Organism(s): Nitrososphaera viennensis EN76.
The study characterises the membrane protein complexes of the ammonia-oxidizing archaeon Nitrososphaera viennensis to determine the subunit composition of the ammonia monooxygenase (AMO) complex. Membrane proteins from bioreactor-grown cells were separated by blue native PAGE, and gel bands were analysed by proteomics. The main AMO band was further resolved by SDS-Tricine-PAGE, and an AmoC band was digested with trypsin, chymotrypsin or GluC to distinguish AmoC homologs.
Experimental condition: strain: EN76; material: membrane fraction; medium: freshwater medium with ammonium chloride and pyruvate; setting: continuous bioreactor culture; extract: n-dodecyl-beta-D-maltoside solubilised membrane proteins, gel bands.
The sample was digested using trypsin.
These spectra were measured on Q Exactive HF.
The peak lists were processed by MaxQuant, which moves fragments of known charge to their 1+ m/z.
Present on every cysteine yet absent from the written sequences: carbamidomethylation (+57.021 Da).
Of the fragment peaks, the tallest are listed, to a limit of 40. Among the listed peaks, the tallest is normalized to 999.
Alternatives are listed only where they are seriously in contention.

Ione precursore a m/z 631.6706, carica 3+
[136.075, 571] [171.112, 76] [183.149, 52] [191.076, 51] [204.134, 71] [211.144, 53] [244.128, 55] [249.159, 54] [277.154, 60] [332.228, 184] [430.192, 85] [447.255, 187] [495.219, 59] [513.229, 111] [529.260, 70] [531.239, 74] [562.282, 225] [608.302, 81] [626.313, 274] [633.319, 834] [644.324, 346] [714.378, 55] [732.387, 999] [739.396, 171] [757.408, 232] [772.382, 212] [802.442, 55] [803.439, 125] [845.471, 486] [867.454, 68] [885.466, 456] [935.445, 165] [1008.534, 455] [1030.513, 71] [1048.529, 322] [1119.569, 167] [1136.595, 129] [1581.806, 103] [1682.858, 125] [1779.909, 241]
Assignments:
* 204.134 = y2
* 332.228 = y3
* 447.255 = y4
* 562.282 = y5
* 633.319 = y6
* 732.387 = y7
* 845.471 = y8
* 1008.534 = y9
* 1136.595 = y10
* 1581.806 = y15
* 1682.858 = y16
* 1779.909 = y17
* 211.144 = b2
* 644.324 = b7
* 757.408 = b8
* 885.466 = b9
* 1048.529 = b10
* 714.378 = y7-H2O
* 1119.569 = y10-NH3
* 626.313 = b7-H2O
* 739.396 = b8-H2O
* 867.454 = b9-H2O
* 1030.513 = b10-H2O
* 183.149 = a2
* 171.112 = int VA
* 244.128 = int DK
* 249.159 = int YL-CO
* 277.154 = int YL
* 430.192 = int ADDK
* 531.239 = int PTSGST
* 136.075 = immonium Y
Candidate sequences:
1. IPTSGSTIQYLVADDKGK | very strong
Mods: none
Calculated mass: 1891.9891 Da
Precursor mass error: +0.5 ppm
Explained intensity: 89%
Protein: Copper resistance protein CopC/CopD (NVIE_014310, A0A060HR63)
Organism: Nitrososphaera viennensis
Precursor neutral mass: 1891.990 Da
Residues whose order the peaks leave open: S4-T7, G17-K18